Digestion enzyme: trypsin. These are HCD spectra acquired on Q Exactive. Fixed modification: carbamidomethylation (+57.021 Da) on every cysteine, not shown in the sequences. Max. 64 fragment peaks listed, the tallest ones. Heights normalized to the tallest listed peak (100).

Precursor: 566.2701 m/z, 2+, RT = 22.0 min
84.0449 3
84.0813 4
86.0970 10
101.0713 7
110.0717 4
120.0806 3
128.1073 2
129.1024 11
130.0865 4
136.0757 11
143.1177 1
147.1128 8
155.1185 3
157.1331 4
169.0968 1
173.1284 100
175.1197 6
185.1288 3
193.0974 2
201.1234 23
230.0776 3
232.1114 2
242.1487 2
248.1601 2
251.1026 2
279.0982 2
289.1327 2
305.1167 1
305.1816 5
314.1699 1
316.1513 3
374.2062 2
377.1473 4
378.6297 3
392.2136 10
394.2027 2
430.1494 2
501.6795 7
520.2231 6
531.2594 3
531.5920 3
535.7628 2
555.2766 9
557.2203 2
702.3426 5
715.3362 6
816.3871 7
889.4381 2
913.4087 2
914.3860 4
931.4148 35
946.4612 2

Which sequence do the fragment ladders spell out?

The 2+ precursor at m/z 566.2701 corresponds to a neutral mass of 1130.526 Da.

y-ion series, C-terminus onward, starting at 19.018 (water plus a proton):
y1 147.1128: +128.0950 = K
y2 248.1601: +101.0473 = T
y3 305.1816: +57.0215 = G
y4 392.2136: +87.0320 = S
y5 555.2766: +163.0630 = Y
y6 702.3426: +147.0660 = F
y7 816.3871: +114.0445 = N
y8 931.4148: +115.0277 = D
From the final y ion to the full peptide (MH+): 200.12 = a gap, perhaps L/I + S, or T + V

Series: b; read from: N-terminus; start: a proton (1.007):
b2 201.1234: +200.1161 = a gap, perhaps L/I + S, or T + V
b3 316.1513: +115.0279 = D

Combined: [200.1161 Da]DNFYSGTK. These steps give only the mass of each gap.

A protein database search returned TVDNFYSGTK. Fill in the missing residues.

200.1161 Da is TV, whose residues add up to 200.116.
Total: 1130.524 Da calculated, 1130.526 Da from the precursor.

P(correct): 0.99
Ions assigned: imm(K-NH3) (84.0813), imm(F) (120.0806), y1-H2O+ (129.1024), y1-NH3+ (130.0865), imm(Y) (136.0757), y1+ (147.1128), a2+ (173.1284), b2+ (201.1234), int. DN (230.0776), y2+ (248.1601), int. YS (251.1026), y3+ (305.1816), b3+ (316.1513), y4-H2O+ (374.2062), int. DNF (377.1473), y4+ (392.2136), y5+ (555.2766), y6+ (702.3426), y7+ (816.3871), y8-H2O+ (913.4087), y8-NH3+ (914.3860), y8+ (931.4148)